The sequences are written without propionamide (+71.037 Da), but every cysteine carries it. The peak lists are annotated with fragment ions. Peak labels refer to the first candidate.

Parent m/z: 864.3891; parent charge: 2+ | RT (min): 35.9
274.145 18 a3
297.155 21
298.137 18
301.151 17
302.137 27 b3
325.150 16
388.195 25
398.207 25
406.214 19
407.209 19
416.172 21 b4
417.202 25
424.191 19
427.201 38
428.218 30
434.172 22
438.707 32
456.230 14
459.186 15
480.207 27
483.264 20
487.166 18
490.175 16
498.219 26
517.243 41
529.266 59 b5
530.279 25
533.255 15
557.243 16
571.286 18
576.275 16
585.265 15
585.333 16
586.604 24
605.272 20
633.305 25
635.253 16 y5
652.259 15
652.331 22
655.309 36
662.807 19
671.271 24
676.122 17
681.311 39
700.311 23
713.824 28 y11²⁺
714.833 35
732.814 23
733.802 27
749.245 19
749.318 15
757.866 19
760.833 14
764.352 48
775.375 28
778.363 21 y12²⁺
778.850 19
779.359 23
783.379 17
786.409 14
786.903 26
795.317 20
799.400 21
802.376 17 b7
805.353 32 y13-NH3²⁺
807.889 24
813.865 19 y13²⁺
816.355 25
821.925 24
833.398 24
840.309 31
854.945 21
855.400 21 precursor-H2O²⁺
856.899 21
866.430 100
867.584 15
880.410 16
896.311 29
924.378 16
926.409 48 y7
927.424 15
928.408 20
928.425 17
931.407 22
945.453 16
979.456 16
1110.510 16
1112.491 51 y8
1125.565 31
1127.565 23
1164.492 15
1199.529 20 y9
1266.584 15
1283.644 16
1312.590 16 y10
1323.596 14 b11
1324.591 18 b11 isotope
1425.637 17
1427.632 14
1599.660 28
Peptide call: TAENLSWYKDDEEK [99%]
Modified residues: none
Calculated monoisotopic mass: 1726.7686 Da
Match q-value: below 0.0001
Organism: Homo sapiens
Neutral mass: 1726.764 Da
Cleavage: one end was not made by the enzyme
Residues whose order the peaks leave open: Y8-K9, E12-K14

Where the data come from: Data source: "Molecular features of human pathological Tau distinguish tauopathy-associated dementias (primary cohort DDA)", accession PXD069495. The sample was prepared from Homo sapiens. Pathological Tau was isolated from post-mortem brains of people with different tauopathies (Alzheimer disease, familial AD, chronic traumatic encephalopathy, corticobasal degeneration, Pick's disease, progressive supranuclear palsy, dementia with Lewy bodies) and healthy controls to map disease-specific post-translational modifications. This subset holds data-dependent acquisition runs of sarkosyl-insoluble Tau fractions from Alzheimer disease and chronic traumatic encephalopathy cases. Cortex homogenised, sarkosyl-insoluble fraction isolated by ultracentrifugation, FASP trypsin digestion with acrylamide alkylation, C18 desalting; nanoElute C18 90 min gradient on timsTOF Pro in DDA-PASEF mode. Conditions of this sample: material: cerebral cortex; clinical group: chronic traumatic encephalopathy; extract: sarkosyl-insoluble fraction. The enzyme used for digestion was trypsin. MS used: timsTOF Pro.